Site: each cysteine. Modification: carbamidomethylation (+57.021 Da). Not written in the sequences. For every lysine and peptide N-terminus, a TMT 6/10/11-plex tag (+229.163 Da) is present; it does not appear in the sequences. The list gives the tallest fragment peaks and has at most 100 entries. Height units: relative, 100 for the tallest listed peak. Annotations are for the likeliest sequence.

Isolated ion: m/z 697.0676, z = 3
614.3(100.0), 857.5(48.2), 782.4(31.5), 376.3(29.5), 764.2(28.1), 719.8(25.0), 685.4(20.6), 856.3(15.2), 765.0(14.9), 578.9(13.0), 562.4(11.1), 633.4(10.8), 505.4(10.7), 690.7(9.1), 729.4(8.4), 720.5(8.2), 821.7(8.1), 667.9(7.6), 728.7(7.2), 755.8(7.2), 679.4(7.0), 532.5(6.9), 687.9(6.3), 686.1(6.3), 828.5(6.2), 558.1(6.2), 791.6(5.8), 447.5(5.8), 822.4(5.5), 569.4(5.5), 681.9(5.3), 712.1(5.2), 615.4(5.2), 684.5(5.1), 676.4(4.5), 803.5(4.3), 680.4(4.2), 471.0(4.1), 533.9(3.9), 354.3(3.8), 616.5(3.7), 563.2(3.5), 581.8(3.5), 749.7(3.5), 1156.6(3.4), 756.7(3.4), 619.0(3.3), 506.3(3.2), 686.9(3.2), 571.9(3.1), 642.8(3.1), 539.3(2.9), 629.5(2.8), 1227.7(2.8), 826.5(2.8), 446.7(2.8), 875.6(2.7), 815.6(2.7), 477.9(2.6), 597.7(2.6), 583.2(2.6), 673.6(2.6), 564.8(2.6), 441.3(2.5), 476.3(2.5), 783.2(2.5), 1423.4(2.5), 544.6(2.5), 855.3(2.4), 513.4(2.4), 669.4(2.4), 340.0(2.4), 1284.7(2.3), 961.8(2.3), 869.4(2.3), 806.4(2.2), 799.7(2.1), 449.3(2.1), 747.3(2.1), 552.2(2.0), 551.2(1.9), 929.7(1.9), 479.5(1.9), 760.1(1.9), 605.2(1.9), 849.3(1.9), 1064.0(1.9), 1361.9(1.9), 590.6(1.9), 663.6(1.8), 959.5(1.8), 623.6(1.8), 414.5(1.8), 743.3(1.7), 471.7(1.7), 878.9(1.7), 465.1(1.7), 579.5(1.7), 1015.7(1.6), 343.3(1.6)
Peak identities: 376.3 -> y1+; 447.5 -> y2+; 562.4 -> y3+; 633.4 -> y4+; 729.4 -> b5+; 828.5 -> b6+; 578.9 -> b9++; 1284.7 -> b10+; 821.7 -> b14++; 857.5 -> b15++; 719.8 -> b12-H2O++; 764.2 -> y13-H2O++ or b13++; 563.2 -> y3+ iso1
Proposed peptide: DLSALVTNIQTAADAK (secure, 99%)
Chemical formula: C85[13C]8H159N21[15N]2O30 | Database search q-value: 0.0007 | Taxon: Sparus aurata | Order not fixed by the main ion series: D1-L5, T7-I9, T11-A12

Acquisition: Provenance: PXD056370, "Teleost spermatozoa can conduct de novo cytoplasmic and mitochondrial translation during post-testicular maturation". Source species: Sparus aurata. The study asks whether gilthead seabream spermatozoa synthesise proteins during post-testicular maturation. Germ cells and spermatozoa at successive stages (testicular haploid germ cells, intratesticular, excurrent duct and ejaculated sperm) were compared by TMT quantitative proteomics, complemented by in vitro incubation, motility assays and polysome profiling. Digested with trypsin. Fragmentation = CID. Low-resolution MS/MS; allow 0.5 m/z on fragment masses.